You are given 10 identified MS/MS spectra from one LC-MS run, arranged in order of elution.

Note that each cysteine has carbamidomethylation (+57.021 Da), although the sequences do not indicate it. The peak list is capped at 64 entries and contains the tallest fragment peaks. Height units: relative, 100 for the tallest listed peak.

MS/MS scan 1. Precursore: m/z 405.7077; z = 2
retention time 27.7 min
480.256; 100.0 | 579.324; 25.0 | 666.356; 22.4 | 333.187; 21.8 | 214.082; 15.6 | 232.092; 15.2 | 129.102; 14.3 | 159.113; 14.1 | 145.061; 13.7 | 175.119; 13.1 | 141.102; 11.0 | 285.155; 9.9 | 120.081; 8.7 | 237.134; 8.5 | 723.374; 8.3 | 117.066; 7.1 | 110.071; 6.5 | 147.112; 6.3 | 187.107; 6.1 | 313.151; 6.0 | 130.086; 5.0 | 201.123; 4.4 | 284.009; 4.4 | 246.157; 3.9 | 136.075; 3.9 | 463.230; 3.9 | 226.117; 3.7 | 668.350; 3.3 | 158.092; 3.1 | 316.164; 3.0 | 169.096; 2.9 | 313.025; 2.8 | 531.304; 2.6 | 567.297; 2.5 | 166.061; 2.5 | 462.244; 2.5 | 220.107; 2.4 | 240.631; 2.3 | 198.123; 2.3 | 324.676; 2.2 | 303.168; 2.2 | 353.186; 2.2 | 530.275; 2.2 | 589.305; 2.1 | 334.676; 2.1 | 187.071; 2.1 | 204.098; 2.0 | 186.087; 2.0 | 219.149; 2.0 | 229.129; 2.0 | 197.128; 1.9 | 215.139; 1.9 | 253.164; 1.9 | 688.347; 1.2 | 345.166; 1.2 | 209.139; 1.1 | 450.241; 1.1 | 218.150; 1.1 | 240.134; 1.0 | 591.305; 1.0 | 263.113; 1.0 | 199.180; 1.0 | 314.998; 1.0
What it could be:
1. SGSVFSAR (very strong)
Modified residues: none
Formula: C34H55N11O12
Source protein: Tenascin-X (TNXB, P22105)
Residues the ladder does not order: none
Peaks accounted for: 117.066 [a2], 120.081 [immonium F], 145.061 [b2], 158.092 [y1-NH3], 159.113 [internal SV-CO], 169.096 [internal SV-H2O], 175.119 [y1], 187.107 [internal SV], 204.098 [a3], 214.082 [b3-H2O], 229.129 [y2-NH3], 232.092 [b3], 240.631 [y4 2+], 246.157 [y2], 313.151 [b4-H2O], 316.164 [y3-NH3], 324.676 [y6-H2O 2+], 333.187 [y3], 353.186 [y7-H2O 2+], 462.244 [y4-H2O], 463.230 [y4-NH3], 480.256 [y4], 579.324 [y5], 666.356 [y6], 723.374 [y7]

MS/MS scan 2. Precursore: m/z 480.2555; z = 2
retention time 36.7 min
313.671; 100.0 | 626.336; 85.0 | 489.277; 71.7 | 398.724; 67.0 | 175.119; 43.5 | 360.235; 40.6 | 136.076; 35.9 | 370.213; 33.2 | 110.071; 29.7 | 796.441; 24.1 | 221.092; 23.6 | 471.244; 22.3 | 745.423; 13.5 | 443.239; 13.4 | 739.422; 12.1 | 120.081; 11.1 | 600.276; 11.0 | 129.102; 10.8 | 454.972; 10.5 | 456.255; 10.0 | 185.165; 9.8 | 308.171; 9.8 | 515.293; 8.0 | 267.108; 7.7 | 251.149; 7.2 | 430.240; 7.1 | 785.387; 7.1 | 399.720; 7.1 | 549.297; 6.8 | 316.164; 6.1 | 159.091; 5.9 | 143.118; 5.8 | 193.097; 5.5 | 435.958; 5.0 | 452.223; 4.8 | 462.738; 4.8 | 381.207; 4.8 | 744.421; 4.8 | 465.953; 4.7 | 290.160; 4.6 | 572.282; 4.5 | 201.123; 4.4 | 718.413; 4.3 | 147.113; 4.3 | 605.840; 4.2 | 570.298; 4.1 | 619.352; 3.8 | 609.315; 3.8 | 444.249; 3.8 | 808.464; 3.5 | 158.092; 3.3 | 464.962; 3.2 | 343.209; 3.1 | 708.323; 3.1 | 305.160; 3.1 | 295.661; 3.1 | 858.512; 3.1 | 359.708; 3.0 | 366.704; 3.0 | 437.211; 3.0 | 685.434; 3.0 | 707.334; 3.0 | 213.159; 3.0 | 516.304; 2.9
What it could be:
1. YGLHEGKR (very strong)
Modified residues: none
Formula: C42H66N14O12
Residues the ladder does not order: G6-K7
Peaks accounted for: 110.071 [immonium H], 136.076 [immonium Y], 158.092 [y1-NH3], 175.119 [y1], 193.097 [a2], 221.092 [b2], 251.149 [internal LH], 267.108 [internal HE], 305.160 [y5-NH3 2+], 308.171 [internal GLH], 313.671 [y5 2+], 316.164 [b3-H2O], 343.209 [y3-NH3], 360.235 [y3], 370.213 [y6 2+], 398.724 [y7 2+], 437.211 [internal GLHE], 452.223 [internal HEGK], 489.277 [y4], 572.282 [a5], 600.276 [b5], 609.315 [y5-NH3], 626.336 [y5], 739.422 [y6], 785.387 [b7], 796.441 [y7]

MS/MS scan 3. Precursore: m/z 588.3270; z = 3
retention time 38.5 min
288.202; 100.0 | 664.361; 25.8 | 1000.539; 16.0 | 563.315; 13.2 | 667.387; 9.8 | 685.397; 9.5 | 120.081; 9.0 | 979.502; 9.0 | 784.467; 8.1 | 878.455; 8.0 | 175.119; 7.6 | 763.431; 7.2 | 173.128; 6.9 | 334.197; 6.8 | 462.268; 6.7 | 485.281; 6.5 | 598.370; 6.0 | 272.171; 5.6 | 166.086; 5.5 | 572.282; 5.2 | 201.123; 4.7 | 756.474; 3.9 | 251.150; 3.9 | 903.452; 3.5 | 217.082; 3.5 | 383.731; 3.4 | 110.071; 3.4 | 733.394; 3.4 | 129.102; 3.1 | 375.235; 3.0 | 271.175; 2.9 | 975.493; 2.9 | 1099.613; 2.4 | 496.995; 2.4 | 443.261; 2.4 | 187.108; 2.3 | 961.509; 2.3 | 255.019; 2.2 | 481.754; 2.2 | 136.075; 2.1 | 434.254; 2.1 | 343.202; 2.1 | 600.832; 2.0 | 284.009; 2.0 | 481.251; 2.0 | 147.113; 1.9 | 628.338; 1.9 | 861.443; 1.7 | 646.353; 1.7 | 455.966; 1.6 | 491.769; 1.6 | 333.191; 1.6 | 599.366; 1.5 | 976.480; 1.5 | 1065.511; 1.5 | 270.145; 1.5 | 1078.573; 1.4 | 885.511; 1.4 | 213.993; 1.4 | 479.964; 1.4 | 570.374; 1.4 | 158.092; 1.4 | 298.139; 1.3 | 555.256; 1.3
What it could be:
1. RLSQLSVTDVTTSSLR (very strong)
Modified residues: none
Formula: C73H131N23O27
Residues the ladder does not order: R1-Q4
Peaks accounted for: 158.092 [y1-NH3], 173.128 [internal LS-CO], 175.119 [y1], 187.108 [internal SV], 201.123 [internal LS], 217.082 [internal TD], 271.175 [y2-NH3], 288.202 [y2], 334.197 [b6-H2O 2+], 343.202 [b6 2+], 375.235 [y3], 383.731 [b7-H2O 2+], 434.254 [b8-H2O 2+], 443.261 [b8 2+], 462.268 [y4], 481.251 [y9-H2O 2+], 481.754 [y9-H2O 2+ 13C], 485.281 [b4], 491.769 [b9-H2O 2+], 563.315 [y5], 570.374 [a5], 598.370 [b5], 600.832 [b11 2+], 646.353 [y6-H2O], 664.361 [y6], 667.387 [b6-H2O], 685.397 [b6], 756.474 [a7], 763.431 [y7], 784.467 [b7], 878.455 [y8], 885.511 [b8], 979.502 [y9], 1000.539 [b9], 1078.573 [y10], 1099.613 [b10]

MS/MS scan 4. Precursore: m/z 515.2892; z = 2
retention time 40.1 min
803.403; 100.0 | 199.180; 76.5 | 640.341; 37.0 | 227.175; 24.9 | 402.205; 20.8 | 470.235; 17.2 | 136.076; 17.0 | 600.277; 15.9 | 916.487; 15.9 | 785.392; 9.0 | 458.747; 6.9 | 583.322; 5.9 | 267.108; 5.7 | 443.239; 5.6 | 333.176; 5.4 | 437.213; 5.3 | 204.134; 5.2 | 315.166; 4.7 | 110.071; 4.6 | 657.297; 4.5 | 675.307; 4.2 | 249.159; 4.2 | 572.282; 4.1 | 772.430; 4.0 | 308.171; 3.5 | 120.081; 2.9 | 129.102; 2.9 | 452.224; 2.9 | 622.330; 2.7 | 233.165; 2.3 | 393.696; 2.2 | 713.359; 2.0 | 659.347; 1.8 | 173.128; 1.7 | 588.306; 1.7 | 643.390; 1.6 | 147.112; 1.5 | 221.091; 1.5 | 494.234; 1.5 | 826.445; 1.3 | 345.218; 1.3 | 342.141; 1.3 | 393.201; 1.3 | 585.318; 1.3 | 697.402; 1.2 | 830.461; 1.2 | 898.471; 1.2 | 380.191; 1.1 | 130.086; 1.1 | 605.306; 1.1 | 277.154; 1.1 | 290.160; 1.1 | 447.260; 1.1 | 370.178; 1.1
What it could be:
1. LLYGLHEGK (very strong)
Modified residues: none
Formula: C48H76N12O13
Residues the ladder does not order: none
Peaks accounted for: 110.071 [immonium H], 129.102 [y1-H2O], 130.086 [y1-NH3], 136.076 [immonium Y], 147.112 [y1], 199.180 [a2], 204.134 [y2], 221.091 [internal YG], 227.175 [b2], 249.159 [internal LY-CO], 267.108 [internal HE], 277.154 [internal LY], 308.171 [internal GLH], 315.166 [y3-H2O], 333.176 [y3], 380.191 [internal LHE], 393.201 [y7-H2O 2+], 393.696 [y7-NH3 2+], 402.205 [y7 2+], 437.213 [internal GLHE], 447.260 [b4], 452.224 [y4-H2O], 458.747 [y8 2+], 470.235 [y4], 583.322 [y5], 622.330 [y6-H2O], 640.341 [y6], 697.402 [b6], 785.392 [y7-H2O], 803.403 [y7], 826.445 [b7], 898.471 [y8-H2O], 916.487 [y8]

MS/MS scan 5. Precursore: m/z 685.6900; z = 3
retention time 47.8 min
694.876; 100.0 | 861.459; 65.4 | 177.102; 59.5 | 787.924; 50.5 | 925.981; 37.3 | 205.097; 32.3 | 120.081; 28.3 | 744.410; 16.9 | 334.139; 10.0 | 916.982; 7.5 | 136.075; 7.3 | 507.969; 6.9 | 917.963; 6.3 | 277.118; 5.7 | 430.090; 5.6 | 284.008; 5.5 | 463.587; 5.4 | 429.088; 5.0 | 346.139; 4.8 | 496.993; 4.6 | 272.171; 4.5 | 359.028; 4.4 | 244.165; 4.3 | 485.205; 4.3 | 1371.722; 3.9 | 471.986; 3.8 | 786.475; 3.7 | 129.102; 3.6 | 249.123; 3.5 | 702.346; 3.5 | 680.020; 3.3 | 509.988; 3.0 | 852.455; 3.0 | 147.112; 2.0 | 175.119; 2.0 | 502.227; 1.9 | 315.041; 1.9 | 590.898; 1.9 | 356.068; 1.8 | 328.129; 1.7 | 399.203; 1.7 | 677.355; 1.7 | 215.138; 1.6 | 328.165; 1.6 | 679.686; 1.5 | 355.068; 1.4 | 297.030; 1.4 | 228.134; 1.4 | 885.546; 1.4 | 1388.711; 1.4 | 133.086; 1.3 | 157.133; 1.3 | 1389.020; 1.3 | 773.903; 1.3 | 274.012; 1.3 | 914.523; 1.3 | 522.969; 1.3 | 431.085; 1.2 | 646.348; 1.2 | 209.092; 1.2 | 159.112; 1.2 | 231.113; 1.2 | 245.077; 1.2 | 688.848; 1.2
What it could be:
1. GFEFSVPFTEMKLRPRN (strong)
Modified residues: none
Formula: C94H143N25O25S
Source protein: Tenascin-X (TNXB, P22105)
Residues the ladder does not order: G1-F2, F8-N17
Peaks accounted for: 120.081 [immonium F], 177.102 [a2], 205.097 [b2], 231.113 [internal FT-H2O], 249.123 [internal FT], 277.118 [internal FE], 334.139 [b3], 646.348 [y10 2+], 679.686 [precursor-H2O 3+], 680.020 [precursor-H2O 3+ 13C], 694.876 [y11 2+], 744.410 [y12 2+], 787.924 [y13 2+], 852.455 [y14-H2O 2+], 861.459 [y14 2+], 916.982 [y15-H2O 2+], 925.981 [y15 2+], 1371.722 [y11-NH3]

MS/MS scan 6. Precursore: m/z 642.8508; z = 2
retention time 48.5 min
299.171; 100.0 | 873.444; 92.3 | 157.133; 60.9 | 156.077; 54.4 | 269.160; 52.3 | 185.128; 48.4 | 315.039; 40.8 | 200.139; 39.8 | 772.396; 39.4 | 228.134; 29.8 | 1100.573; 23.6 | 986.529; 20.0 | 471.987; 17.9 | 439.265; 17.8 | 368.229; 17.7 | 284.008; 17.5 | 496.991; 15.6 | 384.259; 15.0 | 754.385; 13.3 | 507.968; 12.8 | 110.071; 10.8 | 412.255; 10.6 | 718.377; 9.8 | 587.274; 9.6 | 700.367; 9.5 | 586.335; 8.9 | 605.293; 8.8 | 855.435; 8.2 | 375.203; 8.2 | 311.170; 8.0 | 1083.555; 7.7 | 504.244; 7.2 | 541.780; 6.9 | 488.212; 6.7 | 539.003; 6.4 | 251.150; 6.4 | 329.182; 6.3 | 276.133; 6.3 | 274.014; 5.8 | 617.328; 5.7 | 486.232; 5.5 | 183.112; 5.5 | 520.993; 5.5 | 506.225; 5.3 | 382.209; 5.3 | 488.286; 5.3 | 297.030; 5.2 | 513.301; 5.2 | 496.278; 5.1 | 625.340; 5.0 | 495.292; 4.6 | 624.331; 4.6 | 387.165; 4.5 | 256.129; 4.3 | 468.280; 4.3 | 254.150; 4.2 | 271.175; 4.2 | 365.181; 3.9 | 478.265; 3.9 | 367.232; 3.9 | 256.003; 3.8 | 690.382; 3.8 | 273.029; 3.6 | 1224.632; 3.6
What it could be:
1. ALNLTEGFAVLH (very strong)
Modified residues: none
Formula: C59H93N15O17
Source protein: Tenascin-X (TNXB, P22105)
Residues the ladder does not order: A1-L2, E6-G7
Peaks accounted for: 110.071 [immonium H], 156.077 [y1], 157.133 [a2], 185.128 [b2], 200.139 [internal LN-CO], 228.134 [internal LN], 251.150 [y2-H2O], 269.160 [y2], 271.175 [a3], 276.133 [internal GFA], 299.171 [b3], 311.170 [internal NLT-H2O], 329.182 [internal NLT], 368.229 [y3], 375.203 [internal GFAV], 384.259 [a4], 412.255 [b4], 439.265 [y4], 495.292 [b5-H2O], 496.278 [b5-NH3], 513.301 [b5], 541.780 [y10-H2O 2+], 586.335 [y5], 624.331 [b6-H2O], 754.385 [y7-H2O], 772.396 [y7], 855.435 [y8-H2O], 873.444 [y8], 986.529 [y9], 1083.555 [y10-NH3], 1100.573 [y10]

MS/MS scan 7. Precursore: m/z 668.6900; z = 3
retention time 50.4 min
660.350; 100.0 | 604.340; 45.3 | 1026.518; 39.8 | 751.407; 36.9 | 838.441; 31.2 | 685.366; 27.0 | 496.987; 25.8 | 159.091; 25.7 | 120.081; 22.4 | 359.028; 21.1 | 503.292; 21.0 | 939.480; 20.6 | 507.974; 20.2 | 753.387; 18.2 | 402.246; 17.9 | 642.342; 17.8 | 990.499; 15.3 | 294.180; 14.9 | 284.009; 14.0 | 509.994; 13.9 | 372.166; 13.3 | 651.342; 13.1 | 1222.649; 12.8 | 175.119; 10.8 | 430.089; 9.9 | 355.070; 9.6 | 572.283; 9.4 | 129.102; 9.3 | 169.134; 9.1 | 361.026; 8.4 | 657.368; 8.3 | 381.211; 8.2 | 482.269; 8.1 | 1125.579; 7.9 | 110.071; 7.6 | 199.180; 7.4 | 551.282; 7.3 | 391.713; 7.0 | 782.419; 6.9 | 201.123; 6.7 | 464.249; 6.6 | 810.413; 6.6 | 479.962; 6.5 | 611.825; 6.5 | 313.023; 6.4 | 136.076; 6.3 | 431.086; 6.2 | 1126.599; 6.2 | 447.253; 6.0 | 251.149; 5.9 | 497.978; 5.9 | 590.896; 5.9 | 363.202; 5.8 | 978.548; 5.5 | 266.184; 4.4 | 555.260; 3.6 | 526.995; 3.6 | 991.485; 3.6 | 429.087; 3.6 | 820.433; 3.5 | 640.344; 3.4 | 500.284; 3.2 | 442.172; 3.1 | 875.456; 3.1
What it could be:
1. WGQSLLPPVSTSFTTGGLR (very strong)
Modified residues: none
Formula: C91H142N24O27
Source protein: Tenascin-X (TNXB, P22105)
Residues the ladder does not order: W1-Q3, S4-L5, G16-L18
Peaks accounted for: 120.081 [immonium F], 159.091 [immonium W], 175.119 [y1], 201.123 [internal SL], 294.180 [internal PPV], 372.166 [b3], 381.211 [internal PPVS], 402.246 [y4], 442.172 [b4-NH3], 503.292 [y5], 555.260 [b5-NH3], 572.283 [b5], 604.340 [y6], 611.825 [y12 2+], 651.342 [y13-H2O 2+], 657.368 [a6], 660.350 [y13 2+], 685.366 [b6], 751.407 [y7], 782.419 [b7], 820.433 [y8-H2O], 838.441 [y8], 939.480 [y9], 978.548 [b9], 1026.518 [y10], 1125.579 [y11], 1222.649 [y12]

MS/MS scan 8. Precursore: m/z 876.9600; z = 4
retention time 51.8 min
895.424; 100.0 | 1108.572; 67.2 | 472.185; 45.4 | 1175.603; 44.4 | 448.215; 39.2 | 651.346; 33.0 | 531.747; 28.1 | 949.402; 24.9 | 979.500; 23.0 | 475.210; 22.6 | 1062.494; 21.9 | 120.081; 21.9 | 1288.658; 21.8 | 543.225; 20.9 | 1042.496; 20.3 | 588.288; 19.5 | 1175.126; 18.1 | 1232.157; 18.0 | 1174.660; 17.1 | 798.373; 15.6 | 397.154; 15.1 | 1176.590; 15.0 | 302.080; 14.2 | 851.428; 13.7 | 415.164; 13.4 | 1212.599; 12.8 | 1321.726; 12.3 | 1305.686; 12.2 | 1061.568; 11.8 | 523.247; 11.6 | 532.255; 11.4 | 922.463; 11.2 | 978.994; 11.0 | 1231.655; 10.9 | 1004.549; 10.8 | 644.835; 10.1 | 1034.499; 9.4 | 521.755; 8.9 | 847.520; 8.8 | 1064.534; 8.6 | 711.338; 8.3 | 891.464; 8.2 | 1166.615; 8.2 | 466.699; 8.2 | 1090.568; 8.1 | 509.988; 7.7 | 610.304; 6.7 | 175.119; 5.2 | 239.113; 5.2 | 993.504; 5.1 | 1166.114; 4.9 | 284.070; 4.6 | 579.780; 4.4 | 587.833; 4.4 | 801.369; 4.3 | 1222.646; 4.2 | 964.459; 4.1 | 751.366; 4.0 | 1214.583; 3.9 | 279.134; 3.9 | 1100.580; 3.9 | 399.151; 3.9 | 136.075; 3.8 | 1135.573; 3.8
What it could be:
1. HTPGGQNQEILLPGGITSHQLLGLFPSTSYNAR as its M+1 isotope (strong)
Modified residues: none
Formula: C155H243N45O48
Source protein: Tenascin-X (TNXB, P22105)
Residues the ladder does not order: H1-T2, P3-E9, P13-L22, T28-A32
Peaks accounted for: 120.081 [immonium F], 136.075 [immonium Y], 175.119 [y1], 239.113 [b2], 448.215 [y8 2+], 466.699 [b9-NH3 2+], 475.210 [b9 2+], 521.755 [y9 2+], 531.747 [b10 2+], 579.780 [b11-NH3 2+], 588.288 [b11 2+], 644.835 [b12 2+], 711.338 [y6], 798.373 [y7], 895.424 [y8], 949.402 [b9], 1034.499 [a10], 1042.496 [y9], 1062.494 [b10], 1108.572 [y21 2+], 1166.114 [b23-H2O 2+], 1166.615 [b23-NH3 2+], 1175.126 [b23 2+], 1212.599 [y11], 1222.646 [b24-H2O 2+], 1231.655 [b24 2+], 1232.157 [b24 2+ 13C], 1288.658 [b12]

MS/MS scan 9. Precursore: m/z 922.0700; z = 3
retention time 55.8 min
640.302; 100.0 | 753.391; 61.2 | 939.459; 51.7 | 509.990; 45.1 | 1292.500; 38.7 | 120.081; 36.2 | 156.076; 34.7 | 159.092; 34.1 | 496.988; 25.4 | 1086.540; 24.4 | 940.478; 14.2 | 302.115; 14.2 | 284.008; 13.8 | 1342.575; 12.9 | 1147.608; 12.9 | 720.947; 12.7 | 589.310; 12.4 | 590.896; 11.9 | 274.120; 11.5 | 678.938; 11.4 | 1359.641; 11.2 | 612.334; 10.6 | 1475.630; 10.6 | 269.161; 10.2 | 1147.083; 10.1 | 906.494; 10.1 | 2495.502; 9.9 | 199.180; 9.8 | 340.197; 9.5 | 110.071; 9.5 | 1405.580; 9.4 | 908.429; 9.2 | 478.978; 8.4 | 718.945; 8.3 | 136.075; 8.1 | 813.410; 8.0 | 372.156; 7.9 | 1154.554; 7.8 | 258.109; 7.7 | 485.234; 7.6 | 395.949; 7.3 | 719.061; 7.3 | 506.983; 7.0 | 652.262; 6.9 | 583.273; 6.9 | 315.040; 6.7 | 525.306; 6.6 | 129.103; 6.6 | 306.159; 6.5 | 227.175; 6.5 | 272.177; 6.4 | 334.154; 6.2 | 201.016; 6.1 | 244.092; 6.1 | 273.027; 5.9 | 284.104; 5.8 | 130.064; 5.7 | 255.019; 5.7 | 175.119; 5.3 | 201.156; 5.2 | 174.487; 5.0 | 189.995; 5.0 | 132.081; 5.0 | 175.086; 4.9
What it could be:
1. DWEDYAHGFGNISGEFWLGNEALH (strong)
Modified residues: none
Formula: C127H166N32O39
Source protein: Tenascin-X (TNXB, P22105)
Residues the ladder does not order: D1-W2, E3-N11, S13-E15, N20-E21
Peaks accounted for: 110.071 [immonium H], 120.081 [immonium F], 136.075 [immonium Y], 156.076 [y1], 159.092 [immonium W], 244.092 [internal NE], 269.161 [y2], 274.120 [a2], 284.104 [b2-H2O], 302.115 [b2], 306.159 [internal FW-CO], 334.154 [internal FW], 340.197 [y3], 583.273 [y5], 640.302 [y6], 753.391 [y7], 939.459 [y8], 1086.540 [y9], 1292.500 [b11], 1359.641 [y12], 1405.580 [b12]

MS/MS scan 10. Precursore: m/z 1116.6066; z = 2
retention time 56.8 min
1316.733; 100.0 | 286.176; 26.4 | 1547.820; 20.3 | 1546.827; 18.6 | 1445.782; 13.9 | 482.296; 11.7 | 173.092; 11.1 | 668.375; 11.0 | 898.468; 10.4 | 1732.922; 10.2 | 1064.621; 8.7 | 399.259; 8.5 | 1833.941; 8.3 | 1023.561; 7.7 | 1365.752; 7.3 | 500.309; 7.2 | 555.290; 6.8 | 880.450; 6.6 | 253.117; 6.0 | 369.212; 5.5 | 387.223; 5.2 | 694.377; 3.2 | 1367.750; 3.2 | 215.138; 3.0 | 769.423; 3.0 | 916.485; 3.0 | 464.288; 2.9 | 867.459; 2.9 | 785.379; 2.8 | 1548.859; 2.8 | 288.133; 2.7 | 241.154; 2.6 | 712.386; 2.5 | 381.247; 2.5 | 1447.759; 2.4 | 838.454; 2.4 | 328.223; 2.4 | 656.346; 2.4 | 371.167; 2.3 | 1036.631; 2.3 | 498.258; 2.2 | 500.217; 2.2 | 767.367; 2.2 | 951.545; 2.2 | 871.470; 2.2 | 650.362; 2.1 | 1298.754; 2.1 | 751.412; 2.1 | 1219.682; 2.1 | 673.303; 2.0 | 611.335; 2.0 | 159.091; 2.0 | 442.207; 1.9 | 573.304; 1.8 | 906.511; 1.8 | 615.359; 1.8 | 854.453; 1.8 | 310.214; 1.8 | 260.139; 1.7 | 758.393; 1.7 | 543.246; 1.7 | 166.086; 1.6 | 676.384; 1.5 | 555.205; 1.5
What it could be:
1. TALLTWTEPPVRPAGYLLSF (very strong)
Modified residues: none
Formula: C107H162N24O28
Source protein: Tenascin-X (TNXB, P22105)
Residues the ladder does not order: T1-A2, P10-V11, P13-L18
Peaks accounted for: 159.091 [immonium W], 166.086 [y1], 173.092 [b2], 215.138 [internal LT], 253.117 [y2], 260.139 [internal TW-CO], 286.176 [b3], 288.133 [internal TW], 310.214 [internal LLT-H2O], 328.223 [internal LLT], 381.247 [b4-H2O], 399.259 [b4], 482.296 [b5-H2O], 500.309 [b5], 650.362 [y12-NH3 2+], 668.375 [b6-H2O], 769.423 [b7-H2O], 867.459 [y8], 898.468 [b8-H2O], 916.485 [b8], 1023.561 [y9], 1219.682 [y11], 1316.733 [y12], 1365.752 [b12], 1445.782 [y13], 1546.827 [y14], 1547.820 [y14 13C], 1833.941 [y16]

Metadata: This one is from Homo sapiens. These are HCD spectra.